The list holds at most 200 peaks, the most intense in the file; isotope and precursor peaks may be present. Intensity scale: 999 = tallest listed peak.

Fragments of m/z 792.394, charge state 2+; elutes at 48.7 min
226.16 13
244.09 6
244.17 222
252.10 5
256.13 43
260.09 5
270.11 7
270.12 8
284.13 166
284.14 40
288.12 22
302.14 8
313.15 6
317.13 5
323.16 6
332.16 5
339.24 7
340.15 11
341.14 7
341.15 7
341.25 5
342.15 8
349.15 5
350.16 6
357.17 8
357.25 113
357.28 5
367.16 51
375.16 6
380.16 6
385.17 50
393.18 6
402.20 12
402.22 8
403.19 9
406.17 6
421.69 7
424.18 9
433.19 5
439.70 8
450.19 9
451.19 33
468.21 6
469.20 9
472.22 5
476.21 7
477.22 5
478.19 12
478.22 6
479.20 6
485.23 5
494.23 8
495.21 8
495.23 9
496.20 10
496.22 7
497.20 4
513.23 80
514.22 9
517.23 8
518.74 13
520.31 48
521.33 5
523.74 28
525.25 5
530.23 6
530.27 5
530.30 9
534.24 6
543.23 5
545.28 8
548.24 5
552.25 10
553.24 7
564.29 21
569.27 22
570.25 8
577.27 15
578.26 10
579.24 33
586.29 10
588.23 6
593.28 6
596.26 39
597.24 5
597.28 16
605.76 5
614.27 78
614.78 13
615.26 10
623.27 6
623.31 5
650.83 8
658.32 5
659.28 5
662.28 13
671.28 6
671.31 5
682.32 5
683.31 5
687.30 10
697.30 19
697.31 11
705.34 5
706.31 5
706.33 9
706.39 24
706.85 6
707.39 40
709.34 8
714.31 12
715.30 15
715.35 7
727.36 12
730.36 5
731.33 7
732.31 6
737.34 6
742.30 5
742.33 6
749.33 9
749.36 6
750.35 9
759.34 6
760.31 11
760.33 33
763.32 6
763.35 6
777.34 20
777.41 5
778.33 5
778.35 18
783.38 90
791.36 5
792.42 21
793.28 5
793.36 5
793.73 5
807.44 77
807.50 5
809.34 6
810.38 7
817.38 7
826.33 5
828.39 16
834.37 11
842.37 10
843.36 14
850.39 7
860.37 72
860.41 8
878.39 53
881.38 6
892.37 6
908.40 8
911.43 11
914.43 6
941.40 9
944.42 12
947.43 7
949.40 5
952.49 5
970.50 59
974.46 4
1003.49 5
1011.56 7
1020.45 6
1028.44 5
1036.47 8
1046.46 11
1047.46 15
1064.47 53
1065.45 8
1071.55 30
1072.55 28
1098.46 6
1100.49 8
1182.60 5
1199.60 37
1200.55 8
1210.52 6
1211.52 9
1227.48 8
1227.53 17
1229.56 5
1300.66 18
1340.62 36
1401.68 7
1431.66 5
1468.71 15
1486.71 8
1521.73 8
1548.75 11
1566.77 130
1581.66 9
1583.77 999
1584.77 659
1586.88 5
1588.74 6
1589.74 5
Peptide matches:
1. PGETQTYTWYLPK, high
Cleavages seen: 11 of 12
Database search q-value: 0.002
Observed mass: 1582.773 Da
Residues the ladder does not order: P12-K13
Assigned peaks: 244.17 is y2 +PK, 357.25 is y3 +L, 520.31 is y4 +Y, 706.39 is y5 +W, 807.44 is y6 +T, 970.50 is y7 +Y, 1071.55 is y8 +T, 1199.60 is y9 +Q, 1300.66 is y10 +T, 650.83 is y10++, 715.35 is y11++ +E, 1486.71 is y12 +G, 284.13 is b3 +PGE, 385.17 is b4 +T, 513.23 is b5 +Q, 614.27 is b6 +T, 777.34 is b7 +Y, 878.39 is b8 +T, 1064.47 is b9 +W, 1227.53 is b10 +Y, 1340.62 is b11 +L, 226.16 is y2-H2O, 339.24 is y3-H2O, 952.49 is y7-H2O, 1182.60 is y9-NH3, 706.85 is y11-NH3++, 1468.71 is y12-H2O, 367.16 is b4-H2O, 495.21 is b5-H2O, 496.20 is b5-NH3, 596.26 is b6-H2O, 597.24 is b6-NH3, 759.34 is b7-H2O, 760.31 is b7-NH3, 860.37 is b8-H2O, 1046.46 is b9-H2O, 1047.46 is b9-NH3, 1210.52 is b10-NH3, 256.13 is a3, 485.23 is a5, 586.29 is a6, 850.39 is a8, 783.38 is prec-H2O++, 1583.77 is prec, 270.11 is GET-H2O internal, 288.12 is GET internal, 494.23 is TQTY internal, 552.25 is TYTW internal, 564.29 is TWYL internal, 497.20 is b5-NH3 iso1, 778.35 is b7 iso1, 1072.55 is y8 iso1, 1584.77 is prec iso1

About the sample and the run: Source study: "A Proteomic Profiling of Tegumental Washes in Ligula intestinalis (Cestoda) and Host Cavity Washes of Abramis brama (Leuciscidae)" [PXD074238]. Sample conditions: extract: PBS wash with protease inhibitors. Enzyme: trypsin. Source instrument: timsTOF Pro.